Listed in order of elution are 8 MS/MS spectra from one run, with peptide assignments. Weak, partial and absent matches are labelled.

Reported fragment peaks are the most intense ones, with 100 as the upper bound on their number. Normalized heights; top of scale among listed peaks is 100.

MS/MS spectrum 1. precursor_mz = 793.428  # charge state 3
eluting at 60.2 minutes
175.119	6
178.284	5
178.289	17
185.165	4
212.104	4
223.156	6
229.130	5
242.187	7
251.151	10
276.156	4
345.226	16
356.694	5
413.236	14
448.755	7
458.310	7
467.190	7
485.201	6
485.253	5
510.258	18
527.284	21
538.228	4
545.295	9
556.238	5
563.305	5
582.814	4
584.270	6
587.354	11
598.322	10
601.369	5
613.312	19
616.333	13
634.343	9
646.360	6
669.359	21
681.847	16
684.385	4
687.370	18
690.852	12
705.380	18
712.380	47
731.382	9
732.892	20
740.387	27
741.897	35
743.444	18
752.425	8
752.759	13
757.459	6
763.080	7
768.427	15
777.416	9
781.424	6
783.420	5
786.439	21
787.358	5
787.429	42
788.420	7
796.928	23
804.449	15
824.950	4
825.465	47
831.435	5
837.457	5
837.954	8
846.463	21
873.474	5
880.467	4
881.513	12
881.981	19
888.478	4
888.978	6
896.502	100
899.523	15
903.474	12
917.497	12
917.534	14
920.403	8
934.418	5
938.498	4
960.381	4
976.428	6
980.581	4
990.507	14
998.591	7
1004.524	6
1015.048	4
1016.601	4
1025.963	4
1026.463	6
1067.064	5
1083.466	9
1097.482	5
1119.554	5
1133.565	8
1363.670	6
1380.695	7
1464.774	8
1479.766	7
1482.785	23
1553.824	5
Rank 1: HIYAQVIAPNGSEVLVAAS[Dehydrated]TVEK
Certainty: weak, 40%
Competing matches: HIYAQVIAPNGSEVLVAAST[Dehydrated]VEK, weak, 40%
Fragment matches (best match):
mz,ion
276.156,y2
545.295,y5
616.333,y6
687.370,y7
786.439,y8
899.523,y9
998.591,y10
1482.785,y15
741.897,y15^2+
1553.824,y16
777.416,y16^2+
251.151,b2
485.253,b4
613.312,b5
712.380,b6
356.694,b6^2+
825.465,b7
413.236,b7^2+
896.502,b8
448.755,b8^2+
582.814,b11^2+
1380.695,b13
690.852,b13^2+
1479.766,b14
740.387,b14^2+
796.928,b15^2+
846.463,b16^2+
881.981,b17^2+
917.497,b18^2+
527.284,y5-18
598.322,y6-18
669.359,y7-18
768.427,y8-18
881.513,y9-18
980.581,y10-18
1464.774,y15-18
732.892,y15-18^2+
824.950,y17-18^2+
1363.670,b13-17
681.847,b13-18^2+
731.382,b14-18^2+
788.420,b15-17^2+
837.457,b16-18^2+
837.954,b16-17^2+
873.474,b17-17^2+
223.156,a2
684.385,a6
787.429,precursor-18^3+
212.104,internal-PN
485.201,internal-PNGSE
584.270,internal-PNGSEV

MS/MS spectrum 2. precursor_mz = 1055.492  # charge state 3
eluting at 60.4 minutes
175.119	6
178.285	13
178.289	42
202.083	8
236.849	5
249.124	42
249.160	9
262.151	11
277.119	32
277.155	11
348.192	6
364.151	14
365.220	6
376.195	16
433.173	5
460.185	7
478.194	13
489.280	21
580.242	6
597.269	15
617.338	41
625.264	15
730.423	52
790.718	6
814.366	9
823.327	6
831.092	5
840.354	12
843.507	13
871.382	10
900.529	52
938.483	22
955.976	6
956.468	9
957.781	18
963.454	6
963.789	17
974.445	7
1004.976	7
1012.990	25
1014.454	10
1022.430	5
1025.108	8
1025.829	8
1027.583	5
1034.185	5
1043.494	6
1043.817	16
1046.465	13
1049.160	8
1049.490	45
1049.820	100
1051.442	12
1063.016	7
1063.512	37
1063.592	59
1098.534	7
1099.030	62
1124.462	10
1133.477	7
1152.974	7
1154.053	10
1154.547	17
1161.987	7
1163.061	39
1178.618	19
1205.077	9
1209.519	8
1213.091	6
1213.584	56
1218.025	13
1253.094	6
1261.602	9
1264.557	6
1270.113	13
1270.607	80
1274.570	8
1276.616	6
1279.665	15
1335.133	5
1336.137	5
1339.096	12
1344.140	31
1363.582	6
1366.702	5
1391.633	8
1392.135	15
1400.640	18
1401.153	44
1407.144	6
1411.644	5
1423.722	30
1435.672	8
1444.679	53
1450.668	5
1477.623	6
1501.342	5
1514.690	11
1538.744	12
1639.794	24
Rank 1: FESNFNTQATNRN[Deamidated]TDGSTDYGILQINSR
Certainty: weak, 60%
Competing matches: FESNFNTQATN[Deamidated]RNTDGSTDYGILQINSR, very weak, 30%
Fragment matches (best match):
mz,ion
175.119,y1
262.151,y2
376.195,y3
489.280,y4
617.338,y5
730.423,y6
843.507,y7
900.529,y8
1063.592,y9
1178.618,y10
1279.665,y11
1366.702,y12
1423.722,y13
1538.744,y14
1639.794,y15
1012.990,y18^2+
1063.512,y19^2+
1099.030,y20^2+
1163.061,y21^2+
1213.584,y22^2+
1270.607,y23^2+
1344.140,y24^2+
1401.153,y25^2+
1444.679,y26^2+
963.454,y26^3+
277.119,b2
364.151,b3
478.194,b4
625.264,b5
840.354,b7
871.382,b15^2+
1051.442,b19^2+
1218.025,b22^2+
1274.570,b23^2+
1154.053,y21-18^2+
1154.547,y21-17^2+
1205.077,y22-17^2+
1261.602,y23-18^2+
1335.133,y24-18^2+
1435.672,y26-18^2+
460.185,b4-18
823.327,b7-17
1022.430,b9-17
1124.462,b20-17^2+
1152.974,b21-17^2+
1209.519,b22-17^2+
249.124,a2
597.269,a5
1049.490,precursor-18^3+
1049.820,precursor-17^3+
202.083,internal-SN
963.789,y26^3+ isotope

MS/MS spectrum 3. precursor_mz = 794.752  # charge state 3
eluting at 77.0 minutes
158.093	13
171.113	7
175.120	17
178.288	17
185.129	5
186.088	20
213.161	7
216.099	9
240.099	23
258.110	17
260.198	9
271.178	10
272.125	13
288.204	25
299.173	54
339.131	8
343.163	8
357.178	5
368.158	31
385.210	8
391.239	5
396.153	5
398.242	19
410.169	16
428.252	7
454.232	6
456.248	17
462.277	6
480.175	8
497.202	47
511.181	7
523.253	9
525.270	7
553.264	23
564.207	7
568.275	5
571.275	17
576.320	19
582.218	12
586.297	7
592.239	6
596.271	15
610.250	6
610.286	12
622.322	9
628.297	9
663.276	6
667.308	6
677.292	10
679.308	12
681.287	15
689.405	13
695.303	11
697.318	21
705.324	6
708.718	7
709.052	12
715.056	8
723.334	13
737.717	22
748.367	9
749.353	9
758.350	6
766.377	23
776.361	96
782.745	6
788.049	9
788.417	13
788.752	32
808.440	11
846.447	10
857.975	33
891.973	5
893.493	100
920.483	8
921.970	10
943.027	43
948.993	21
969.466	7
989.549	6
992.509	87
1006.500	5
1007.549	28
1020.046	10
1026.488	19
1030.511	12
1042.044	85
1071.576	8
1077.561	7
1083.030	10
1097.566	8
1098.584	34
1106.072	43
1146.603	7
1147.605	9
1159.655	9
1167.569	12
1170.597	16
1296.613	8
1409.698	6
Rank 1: NALVSGGFLLLEHGWQQGEAVR at M+1
Certainty: very strong, 99%
Fragment matches:
mz,ion
175.120,y1
1030.511,y9
1167.569,y10
1296.613,y11
1409.698,y12
891.973,y15^2+
920.483,y16^2+
948.993,y17^2+
992.509,y18^2+
1042.044,y19^2+
1098.584,y20^2+
186.088,b2
299.173,b3
398.242,b4
525.270,b6-17
158.093,a2
271.178,a3
788.417,precursor-18^3+
788.752,precursor-17^3+
240.099,internal-GEA-18
258.110,internal-GEA
357.178,internal-GEAV

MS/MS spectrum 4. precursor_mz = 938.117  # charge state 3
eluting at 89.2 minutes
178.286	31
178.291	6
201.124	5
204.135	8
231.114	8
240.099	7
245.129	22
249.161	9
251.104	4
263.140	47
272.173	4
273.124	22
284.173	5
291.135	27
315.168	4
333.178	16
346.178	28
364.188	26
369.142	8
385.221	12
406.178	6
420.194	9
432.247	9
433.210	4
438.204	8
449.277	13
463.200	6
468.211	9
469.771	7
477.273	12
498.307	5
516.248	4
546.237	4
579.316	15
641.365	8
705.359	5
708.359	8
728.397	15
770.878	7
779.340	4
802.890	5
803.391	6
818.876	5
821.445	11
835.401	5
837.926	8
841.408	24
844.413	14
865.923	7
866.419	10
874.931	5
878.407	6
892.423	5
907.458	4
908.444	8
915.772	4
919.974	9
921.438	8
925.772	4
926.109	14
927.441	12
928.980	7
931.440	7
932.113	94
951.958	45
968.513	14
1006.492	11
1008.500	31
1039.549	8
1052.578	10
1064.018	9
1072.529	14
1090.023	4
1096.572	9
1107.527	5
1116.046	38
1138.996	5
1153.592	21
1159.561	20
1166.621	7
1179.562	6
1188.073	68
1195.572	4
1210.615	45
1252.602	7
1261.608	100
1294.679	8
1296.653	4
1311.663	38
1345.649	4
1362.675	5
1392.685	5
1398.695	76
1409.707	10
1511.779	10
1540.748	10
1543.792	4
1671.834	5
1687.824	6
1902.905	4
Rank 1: E[Methyl]FFGSSQLSQFMDQNNPLSE[Methyl]ITHK
Certainty: strong, 90%
Fragment matches:
mz,ion
284.173,y2
385.221,y3
498.307,y4
641.365,y5
728.397,y6
469.771,y8^2+
1052.578,y9
1166.621,y10
1294.679,y11
1409.707,y12
705.359,y12^2+
1540.748,y13
770.878,y13^2+
1687.824,y14
844.413,y14^2+
908.444,y15^2+
1902.905,y16
951.958,y16^2+
1008.500,y17^2+
1072.529,y18^2+
1116.046,y19^2+
1159.561,y20^2+
1188.073,y21^2+
1261.608,y22^2+
841.408,y22^3+
291.135,b2
438.204,b3
1392.685,y12-17
835.401,y14-18^2+
1064.018,y18-17^2+
1179.562,y21-17^2+
1252.602,y22-18^2+
273.124,b2-18
420.194,b3-18
779.340,b7-18
892.423,b8-18
263.140,a2
932.113,precursor-18^3+
201.124,internal-LS

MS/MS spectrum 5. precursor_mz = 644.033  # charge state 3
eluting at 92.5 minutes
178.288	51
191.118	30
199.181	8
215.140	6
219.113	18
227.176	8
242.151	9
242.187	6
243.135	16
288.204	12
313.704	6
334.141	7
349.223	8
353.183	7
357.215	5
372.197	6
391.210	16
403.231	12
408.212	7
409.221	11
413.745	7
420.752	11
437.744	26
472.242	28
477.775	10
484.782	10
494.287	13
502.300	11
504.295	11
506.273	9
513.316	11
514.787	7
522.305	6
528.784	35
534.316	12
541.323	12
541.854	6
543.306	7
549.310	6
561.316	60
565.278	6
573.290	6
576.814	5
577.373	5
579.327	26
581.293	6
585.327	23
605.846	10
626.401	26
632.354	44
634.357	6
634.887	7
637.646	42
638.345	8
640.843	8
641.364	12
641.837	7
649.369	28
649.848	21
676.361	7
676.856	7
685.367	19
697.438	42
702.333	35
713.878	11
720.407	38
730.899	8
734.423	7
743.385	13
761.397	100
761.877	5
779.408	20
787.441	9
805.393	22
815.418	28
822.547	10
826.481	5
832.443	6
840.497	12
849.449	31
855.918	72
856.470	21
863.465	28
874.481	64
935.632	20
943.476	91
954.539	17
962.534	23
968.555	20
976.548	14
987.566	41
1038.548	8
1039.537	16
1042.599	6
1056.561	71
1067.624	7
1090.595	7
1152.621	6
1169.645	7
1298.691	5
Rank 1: RAATILAE[Methyl]QLEAFVDLR
Certainty: weak, 50%
Competing matches: RAATILAEQLE[Methyl]AFVDLR, very weak, 35%
Fragment matches (best match):
mz,ion
288.204,y2
403.231,y3
502.300,y4
649.369,y5
720.407,y6
849.449,y7
962.534,y8
1090.595,y9
513.316,b5
626.401,b6
313.704,b6^2+
697.438,b7
349.223,b7^2+
840.497,b8
420.752,b8^2+
968.555,b9
484.782,b9^2+
541.323,b10^2+
605.846,b11^2+
641.364,b12^2+
632.354,b12-18^2+
357.215,internal-AATI

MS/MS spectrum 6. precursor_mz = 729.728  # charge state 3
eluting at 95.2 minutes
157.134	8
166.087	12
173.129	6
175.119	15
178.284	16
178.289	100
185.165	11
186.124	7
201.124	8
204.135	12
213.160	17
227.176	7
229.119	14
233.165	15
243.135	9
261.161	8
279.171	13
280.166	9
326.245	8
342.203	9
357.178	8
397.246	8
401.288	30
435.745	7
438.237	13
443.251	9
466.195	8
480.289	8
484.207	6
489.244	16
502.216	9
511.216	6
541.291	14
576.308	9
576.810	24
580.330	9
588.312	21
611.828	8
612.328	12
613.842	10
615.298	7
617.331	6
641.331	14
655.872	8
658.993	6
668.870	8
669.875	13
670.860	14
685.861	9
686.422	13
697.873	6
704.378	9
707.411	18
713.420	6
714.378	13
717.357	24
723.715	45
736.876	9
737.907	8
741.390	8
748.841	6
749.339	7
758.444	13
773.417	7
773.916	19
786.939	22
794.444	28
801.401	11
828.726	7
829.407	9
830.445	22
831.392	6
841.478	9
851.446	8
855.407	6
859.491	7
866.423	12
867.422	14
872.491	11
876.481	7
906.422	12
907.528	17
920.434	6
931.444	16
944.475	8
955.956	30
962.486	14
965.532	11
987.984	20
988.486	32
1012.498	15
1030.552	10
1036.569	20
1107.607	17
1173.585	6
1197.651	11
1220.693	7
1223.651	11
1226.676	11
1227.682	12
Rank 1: LDESGIVYIGAE[Dehydrated]VTGGDILVGK
Certainty: very weak, 35%
Fragment matches:
mz,ion
204.135,y2
758.444,y8
859.491,y9
1197.651,y13
655.872,y14^2+
786.939,y16^2+
229.119,b2
502.216,b5
615.298,b6
186.124,y2-18
841.478,y9-18
484.207,b5-18
201.124,a2
723.715,precursor-18^3+

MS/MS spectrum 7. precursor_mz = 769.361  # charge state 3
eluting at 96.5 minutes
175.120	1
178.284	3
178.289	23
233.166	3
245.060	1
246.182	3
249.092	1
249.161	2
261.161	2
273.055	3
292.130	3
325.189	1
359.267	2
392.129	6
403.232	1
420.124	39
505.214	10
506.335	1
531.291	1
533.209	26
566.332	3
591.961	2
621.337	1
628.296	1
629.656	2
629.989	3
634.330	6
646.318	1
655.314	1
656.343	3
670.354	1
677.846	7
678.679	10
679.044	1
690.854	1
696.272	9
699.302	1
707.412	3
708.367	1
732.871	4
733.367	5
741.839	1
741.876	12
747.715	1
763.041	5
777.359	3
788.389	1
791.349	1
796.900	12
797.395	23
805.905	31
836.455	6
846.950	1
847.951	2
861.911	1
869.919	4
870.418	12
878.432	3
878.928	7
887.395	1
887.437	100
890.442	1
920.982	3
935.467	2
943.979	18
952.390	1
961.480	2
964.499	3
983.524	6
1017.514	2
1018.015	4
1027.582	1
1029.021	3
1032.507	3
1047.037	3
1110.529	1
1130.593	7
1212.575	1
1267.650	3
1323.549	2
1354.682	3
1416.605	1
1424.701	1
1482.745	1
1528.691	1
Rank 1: C[Pyro-carbamidomethyl]EFLYQQSHFFENSFLVK
Certainty: moderate, 75%
Fragment matches:
mz,ion
246.182,y2
359.267,y3
506.335,y4
707.412,y6
836.455,y7
983.524,y8
1130.593,y9
1267.650,y10
634.330,y10^2+
1354.682,y11
677.846,y11^2+
1482.745,y12
741.876,y12^2+
805.905,y13^2+
887.437,y14^2+
943.979,y15^2+
629.656,y15^3+
1017.514,y16^2+
678.679,y16^3+
273.055,b2
420.124,b3
533.209,b4
696.272,b5
952.390,b7
1323.549,b10
732.871,y12-18^2+
733.367,y12-17^2+
796.900,y13-18^2+
797.395,y13-17^2+
878.432,y14-18^2+
878.928,y14-17^2+
935.467,y15-17^2+
245.060,a2
392.129,a3
505.214,a4
233.166,internal-FL-28
261.161,internal-FL
292.130,internal-YQ
629.989,y15^3+ isotope
1018.015,y16^2+ isotope

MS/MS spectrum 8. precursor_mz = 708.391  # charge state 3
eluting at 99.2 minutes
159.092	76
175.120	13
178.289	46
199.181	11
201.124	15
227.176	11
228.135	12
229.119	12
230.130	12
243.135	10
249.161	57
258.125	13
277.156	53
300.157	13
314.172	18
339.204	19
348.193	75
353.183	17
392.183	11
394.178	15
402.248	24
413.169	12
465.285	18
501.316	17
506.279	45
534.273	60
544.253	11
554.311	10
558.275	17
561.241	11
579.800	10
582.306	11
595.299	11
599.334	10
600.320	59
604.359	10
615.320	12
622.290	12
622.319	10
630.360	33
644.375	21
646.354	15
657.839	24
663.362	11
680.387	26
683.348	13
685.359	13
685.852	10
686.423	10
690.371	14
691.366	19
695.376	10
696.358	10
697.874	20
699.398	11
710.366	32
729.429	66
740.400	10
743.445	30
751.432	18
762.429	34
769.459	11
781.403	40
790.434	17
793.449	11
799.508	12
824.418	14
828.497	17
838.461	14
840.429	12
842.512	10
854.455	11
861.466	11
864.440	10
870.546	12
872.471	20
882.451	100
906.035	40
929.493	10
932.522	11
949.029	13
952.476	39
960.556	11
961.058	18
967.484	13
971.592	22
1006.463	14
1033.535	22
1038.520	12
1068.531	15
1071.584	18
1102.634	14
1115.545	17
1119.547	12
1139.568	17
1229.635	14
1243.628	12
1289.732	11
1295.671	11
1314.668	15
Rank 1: VMGQALPE[Methyl]LVDQVVEVVQR
Certainty: strong, 85%
Fragment matches:
mz,ion
175.120,y1
402.248,y3
501.316,y4
630.360,y5
729.429,y6
828.497,y7
1071.584,y9
762.429,y13^2+
600.320,b6
840.429,b8
1295.671,b12
582.306,b6-18

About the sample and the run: Sample: Escherichia coli. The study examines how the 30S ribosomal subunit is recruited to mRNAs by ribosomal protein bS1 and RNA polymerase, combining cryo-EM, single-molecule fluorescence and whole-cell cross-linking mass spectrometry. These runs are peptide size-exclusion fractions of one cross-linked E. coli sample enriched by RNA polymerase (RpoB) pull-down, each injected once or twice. Sample details: fraction: peptide SEC fraction 8. Proteins were subjected to digestion with trypsin. Spectra were recorded on Orbitrap Fusion Lumos using HCD fragmentation.